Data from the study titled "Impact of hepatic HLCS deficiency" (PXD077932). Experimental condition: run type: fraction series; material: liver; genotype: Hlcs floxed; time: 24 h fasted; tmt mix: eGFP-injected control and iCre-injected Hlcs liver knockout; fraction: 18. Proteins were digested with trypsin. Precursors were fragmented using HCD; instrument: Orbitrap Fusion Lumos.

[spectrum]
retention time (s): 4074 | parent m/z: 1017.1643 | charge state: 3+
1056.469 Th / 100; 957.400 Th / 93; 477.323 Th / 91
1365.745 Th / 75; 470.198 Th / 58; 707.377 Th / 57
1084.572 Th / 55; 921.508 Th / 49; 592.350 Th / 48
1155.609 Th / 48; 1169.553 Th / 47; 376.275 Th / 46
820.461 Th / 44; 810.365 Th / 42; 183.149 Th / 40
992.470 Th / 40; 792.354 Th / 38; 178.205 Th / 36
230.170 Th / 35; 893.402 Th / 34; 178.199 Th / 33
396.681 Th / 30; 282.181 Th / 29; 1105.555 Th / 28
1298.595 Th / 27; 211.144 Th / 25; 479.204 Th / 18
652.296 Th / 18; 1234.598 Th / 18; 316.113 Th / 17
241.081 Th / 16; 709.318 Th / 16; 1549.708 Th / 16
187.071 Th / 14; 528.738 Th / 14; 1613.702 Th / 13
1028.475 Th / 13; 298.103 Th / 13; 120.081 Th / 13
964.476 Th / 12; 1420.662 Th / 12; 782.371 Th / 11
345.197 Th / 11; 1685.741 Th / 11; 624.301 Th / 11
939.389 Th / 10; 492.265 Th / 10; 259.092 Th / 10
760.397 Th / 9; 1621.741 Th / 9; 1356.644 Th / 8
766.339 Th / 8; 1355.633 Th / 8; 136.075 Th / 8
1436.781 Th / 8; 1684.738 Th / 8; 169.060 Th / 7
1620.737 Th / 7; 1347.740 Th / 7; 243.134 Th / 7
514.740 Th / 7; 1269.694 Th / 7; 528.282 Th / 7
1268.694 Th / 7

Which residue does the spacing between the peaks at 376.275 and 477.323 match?
Gap 101.048: threonine (T), residue mass 101.048.

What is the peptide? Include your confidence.
[TMT6plex]-DFC[Carbamidomethyl]GTM[Oxidation]VIEGEEAPIAYTLDDTK[TMT6plex]
How sure: confident

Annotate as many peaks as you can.
| m/z | ion |
|---|---|
| 376.275 | y1 |
| 477.323 | y2 |
| 592.350 | y3 |
| 707.377 | y4 |
| 820.461 | y5 |
| 921.508 | y6 |
| 1084.572 | y7 |
| 1155.609 | y8 |
| 1268.694 | y9 |
| 1365.745 | y10 |
| 1436.781 | y11 |
| 345.197 | b1 |
| 492.265 | b2 |
| 652.296 | b3 |
| 709.318 | b4 |
| 810.365 | b5 |
| 957.400 | b6 |
| 1056.469 | b7 |
| 1169.553 | b8 |
| 1298.595 | b9 |
| 1613.702 | b12 |
| 1684.738 | b13 |
| 1347.740 | y10-H2O |
| 792.354 | b5-H2O |
| 893.402 | b6-CH4SO |
| 939.389 | b6-H2O |
| 992.470 | b7-CH4SO |
| 1105.555 | b8-CH4SO |
| 1234.598 | b9-CH4SO |
| 1420.662 | b11-CH4SO |
| 1549.708 | b12-CH4SO |
| 1620.737 | b13-CH4SO |
| 624.301 | a3 |
| 782.371 | a5 |
| 1028.475 | a7 |
| 169.060 | EG-H2O internal |
| 183.149 | PI-CO internal |
| 187.071 | EG internal |
| 211.144 | PI internal |
| 241.081 | EE-H2O internal |
| 243.134 | IE internal |
| 259.092 | EE internal |
| 282.181 | API internal |
| 298.103 | EGE-H2O internal |
| 316.113 | EGE internal |
| 120.081 | Imm-F |
| 136.075 | Imm-Y |
| 230.170 | tag ion |
| 1269.694 | y9 M+1 |
| 1621.741 | b13-CH4SO M+1 |
| 1685.741 | b13 M+1 |

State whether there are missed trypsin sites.
None present.

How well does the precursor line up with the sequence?
Against the calculated m/z of 1017.1644, the error is -0.1 ppm.

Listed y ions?
y1, y2, y3, y4, y5, y6, y7, y8, y9, y10 and y11.